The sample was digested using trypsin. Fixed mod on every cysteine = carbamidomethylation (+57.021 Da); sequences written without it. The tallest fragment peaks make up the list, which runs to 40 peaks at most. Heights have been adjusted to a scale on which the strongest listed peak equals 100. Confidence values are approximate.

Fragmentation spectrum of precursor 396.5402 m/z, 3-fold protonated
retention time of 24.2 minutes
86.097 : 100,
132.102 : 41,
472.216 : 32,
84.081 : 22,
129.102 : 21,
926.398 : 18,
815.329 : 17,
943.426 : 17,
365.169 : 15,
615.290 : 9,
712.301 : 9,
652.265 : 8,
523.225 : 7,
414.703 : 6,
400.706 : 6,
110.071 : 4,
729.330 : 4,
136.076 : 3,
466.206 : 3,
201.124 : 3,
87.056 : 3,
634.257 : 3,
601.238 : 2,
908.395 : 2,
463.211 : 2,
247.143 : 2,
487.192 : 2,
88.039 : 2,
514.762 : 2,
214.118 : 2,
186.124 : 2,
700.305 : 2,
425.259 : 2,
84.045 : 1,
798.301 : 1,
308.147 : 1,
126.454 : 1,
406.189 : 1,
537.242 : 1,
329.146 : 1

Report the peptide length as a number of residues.
A total of 10 residues.

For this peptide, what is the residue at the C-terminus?
L/I, that is, leucine or isoleucine.

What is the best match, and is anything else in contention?
1) KYEGHNVDIL | 99%

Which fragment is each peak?
- 84.045: imm(E-H2O)
- 84.081: imm(K-NH3)
- 86.097: imm(L/I)
- 87.056: imm(N)
- 88.039: imm(D)
- 110.071: imm(H)
- 132.102: y1
- 136.076: imm(Y)
- 186.124: internal NV-CO
- 214.118: internal NV
- 308.147: b5²⁺
- 329.146: internal NVD
- 365.169: b6²⁺
- 406.189: b7-NH3²⁺
- 414.703: b7²⁺
- 463.211: b8-H2O²⁺
- 466.206: internal HNVD
- 472.216: b8²⁺
- 487.192: internal YEGH
- 615.290: b5
- 712.301: b6-NH3
- 729.330: b6
- 926.398: b8-NH3
- 943.426: b8

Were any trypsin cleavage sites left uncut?
Yes: after K1 (1 in all).

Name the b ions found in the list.
b5, b6, b7 and b8.

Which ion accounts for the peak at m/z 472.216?
What appears at m/z 472.216 is b8²⁺, namely the first 8 residues (KYEGHNVD), charge 2+.